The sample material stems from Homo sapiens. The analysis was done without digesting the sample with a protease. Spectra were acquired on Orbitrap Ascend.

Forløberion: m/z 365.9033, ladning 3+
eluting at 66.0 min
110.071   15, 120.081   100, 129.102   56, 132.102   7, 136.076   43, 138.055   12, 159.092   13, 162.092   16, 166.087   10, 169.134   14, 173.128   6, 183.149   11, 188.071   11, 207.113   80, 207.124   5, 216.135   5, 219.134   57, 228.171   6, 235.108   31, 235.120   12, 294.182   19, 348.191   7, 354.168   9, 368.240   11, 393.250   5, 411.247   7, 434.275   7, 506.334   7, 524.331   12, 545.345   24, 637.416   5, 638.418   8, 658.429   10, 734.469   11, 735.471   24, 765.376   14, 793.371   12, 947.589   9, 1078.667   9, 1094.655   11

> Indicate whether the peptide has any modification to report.
No.

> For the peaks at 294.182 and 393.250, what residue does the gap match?
gap=99.068; residue=valine (V); residue mass=99.068

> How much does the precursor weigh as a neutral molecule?
1094.688 Da, where the mass equals 3 times (m/z − 1.00728).

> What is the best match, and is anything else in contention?
KSKFVLVKF (prob. 99%)

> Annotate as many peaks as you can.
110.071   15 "?", 120.081   100 "immonium F", 129.102   56 "?", 132.102   7 "?", 136.076   43 "?", 138.055   12 "?", 159.092   13 "?", 162.092   16 "?", 166.087   10 "y1", 169.134   14 "?", 173.128   6 "?", 183.149   11 "?", 188.071   11 "?", 207.113   80 "?", 207.124   5 "?", 216.135   5 "b2", 219.134   57 "?", 228.171   6 "?", 235.108   31 "?", 235.120   12 "?", 294.182   19 "y2", 348.191   7 "?", 354.168   9 "?", 368.240   11 "?", 393.250   5 "y3", 411.247   7 "?", 434.275   7 "?", 506.334   7 "y4", 524.331   12 "?", 545.345   24 "?", 637.416   5 "?", 638.418   8 "?", 658.429   10 "?", 734.469   11 "?", 735.471   24 "?", 765.376   14 "?", 793.371   12 "?", 947.589   9 "?", 1078.667   9 "?", 1094.655   11 "?"
Likely also present: YPVPLIHRV (3+), giving 411.25 y3; 524.33 y4; 637.42 y5; 734.47 y6